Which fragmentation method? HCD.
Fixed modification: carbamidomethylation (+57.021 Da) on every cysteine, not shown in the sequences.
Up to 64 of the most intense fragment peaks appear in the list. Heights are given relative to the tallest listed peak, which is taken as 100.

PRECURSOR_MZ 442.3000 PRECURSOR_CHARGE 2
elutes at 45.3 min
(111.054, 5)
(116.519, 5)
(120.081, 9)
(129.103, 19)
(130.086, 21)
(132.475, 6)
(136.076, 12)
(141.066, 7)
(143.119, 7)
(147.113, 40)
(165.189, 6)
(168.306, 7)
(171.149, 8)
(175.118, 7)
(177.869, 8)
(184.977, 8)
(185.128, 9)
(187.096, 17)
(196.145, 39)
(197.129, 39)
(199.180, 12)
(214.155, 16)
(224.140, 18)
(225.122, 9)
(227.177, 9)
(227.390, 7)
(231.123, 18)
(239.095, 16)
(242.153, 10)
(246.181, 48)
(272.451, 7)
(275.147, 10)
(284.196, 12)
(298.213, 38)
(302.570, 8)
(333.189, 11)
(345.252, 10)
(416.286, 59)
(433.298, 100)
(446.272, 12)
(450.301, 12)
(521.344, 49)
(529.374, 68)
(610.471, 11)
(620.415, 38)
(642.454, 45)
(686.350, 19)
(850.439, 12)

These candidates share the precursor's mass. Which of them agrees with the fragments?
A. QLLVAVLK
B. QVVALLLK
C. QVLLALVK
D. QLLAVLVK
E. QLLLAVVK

Option E: QLLLAVVK. b and y ions matched: 4 for A, 1 for B, 2 for C, 5 for D and 7 for E.

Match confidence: good
Annotated peaks: 147.113 [y1], 246.181 [y2], 345.252 [y3], 416.286 [y4], 529.374 [y5], 642.454 [y6], 242.153 [b2], 129.103 [y1-H2O], 130.086 [y1-NH3], 224.140 [b2-H2O], 225.122 [b2-NH3], 450.301 [b4-H2O], 521.344 [b5-H2O], 620.415 [b6-H2O], 214.155 [a2], 433.298 [precursor-H2O 2+], 185.128 [int(LA)], 199.180 [int(LL-CO)], 227.177 [int(LL)], 284.196 [int(LAV)], 298.213 [int(LLA)]